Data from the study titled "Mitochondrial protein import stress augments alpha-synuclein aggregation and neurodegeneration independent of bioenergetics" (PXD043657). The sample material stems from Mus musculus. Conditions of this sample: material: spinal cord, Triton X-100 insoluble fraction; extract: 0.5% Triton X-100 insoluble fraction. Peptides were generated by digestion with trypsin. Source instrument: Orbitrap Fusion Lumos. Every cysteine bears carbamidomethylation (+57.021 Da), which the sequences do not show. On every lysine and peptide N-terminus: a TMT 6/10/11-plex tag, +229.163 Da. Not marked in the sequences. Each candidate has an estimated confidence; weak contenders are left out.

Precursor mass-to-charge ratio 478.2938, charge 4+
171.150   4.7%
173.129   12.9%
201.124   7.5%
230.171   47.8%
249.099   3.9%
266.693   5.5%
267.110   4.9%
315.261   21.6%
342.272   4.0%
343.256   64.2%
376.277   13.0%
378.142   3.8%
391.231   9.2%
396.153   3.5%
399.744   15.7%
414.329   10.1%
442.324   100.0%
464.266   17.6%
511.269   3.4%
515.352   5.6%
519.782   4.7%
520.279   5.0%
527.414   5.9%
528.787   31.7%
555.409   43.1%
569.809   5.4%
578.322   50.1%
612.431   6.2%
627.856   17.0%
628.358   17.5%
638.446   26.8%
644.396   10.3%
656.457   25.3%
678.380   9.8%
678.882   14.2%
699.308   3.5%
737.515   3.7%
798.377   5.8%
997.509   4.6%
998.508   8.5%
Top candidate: IVITVVEEHERK
Confidence: high
Formula: C80[13C]8H150N20[15N]2O24; Share of listed intensity explained: 94%; Bond coverage: 10 of 11; Species: Mus musculus; Measured neutral mass: 1909.146 Da; Stretches of unproven order: H9-E10
Interpreted peaks:
171.150   4.7% n/a
173.129   12.9% int(TV-28)
201.124   7.5% int(TV)
230.171   47.8% cleaved tag
249.099   3.9% int(EH-18)
266.693   5.5% y2^2+
267.110   4.9% int(EH)
315.261   21.6% a1
342.272   4.0% n/a
343.256   64.2% b1
376.277   13.0% y1
378.142   3.8% int(EEH-18)
391.231   9.2% y4-17^2+
396.153   3.5% int(EEH)
399.744   15.7% y4^2+
414.329   10.1% a2
442.324   100.0% b2
464.266   17.6% y5^2+
511.269   3.4% n/a
515.352   5.6% y2-17
519.782   4.7% y6-18^2+
520.279   5.0% y6-17^2+
527.414   5.9% a3
528.787   31.7% y6^2+
555.409   43.1% b3
569.809   5.4% y7-17^2+
578.322   50.1% y7^2+
612.431   6.2% n/a
627.856   17.0% y8^2+
628.358   17.5% y8^2+ iso1
638.446   26.8% b4-18
644.396   10.3% y3-17
656.457   25.3% b4
678.380   9.8% y9^2+
678.882   14.2% y9^2+ iso1
699.308   3.5% n/a
737.515   3.7% b5-18
798.377   5.8% n/a
997.509   4.6% n/a
998.508   8.5% n/a